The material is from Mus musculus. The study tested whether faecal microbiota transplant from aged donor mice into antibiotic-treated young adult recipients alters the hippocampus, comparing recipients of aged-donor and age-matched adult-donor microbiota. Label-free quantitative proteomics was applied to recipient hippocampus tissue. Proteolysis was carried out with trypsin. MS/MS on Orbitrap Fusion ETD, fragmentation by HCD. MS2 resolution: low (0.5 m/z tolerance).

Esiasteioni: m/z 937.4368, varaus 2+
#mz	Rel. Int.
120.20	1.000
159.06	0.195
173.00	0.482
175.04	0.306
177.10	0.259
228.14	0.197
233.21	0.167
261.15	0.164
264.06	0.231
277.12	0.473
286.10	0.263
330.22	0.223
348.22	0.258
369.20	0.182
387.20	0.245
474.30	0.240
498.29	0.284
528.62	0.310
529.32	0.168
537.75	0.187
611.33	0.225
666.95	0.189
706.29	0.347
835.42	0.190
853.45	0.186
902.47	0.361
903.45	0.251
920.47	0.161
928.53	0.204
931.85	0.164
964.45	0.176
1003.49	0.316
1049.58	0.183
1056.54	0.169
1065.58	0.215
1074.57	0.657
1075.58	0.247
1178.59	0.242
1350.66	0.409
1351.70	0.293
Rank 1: (+43.01)-ELTEEKETAFEFLSSA
Assignment confidence: 90%
Explained intensity: 60%; Backbone bonds with an ion: 10 of 15; Protein: Malate dehydrogenase, cytoplasmic (Mdh1, P14152); Taxon: Mus musculus; Neutral mass: 1872.859 Da
Fragment ions: 177.10: y2, 264.06: y3, 173.00: b1, 286.10: b2, 387.20: b3, 902.47: b7, 1003.49: b8, 1074.57: b9, 537.75: b9++, 611.33: b10++, 1350.66: b11, 159.06: y2-H2O, 853.45: y8-H2O, 369.20: b3-H2O, 498.29: b4-H2O, 1056.54: b9-H2O, 928.53: parent-H2O++, 120.20: immonium F, 903.45: b7 13C, 1075.58: b9 13C, 1351.70: b11 13C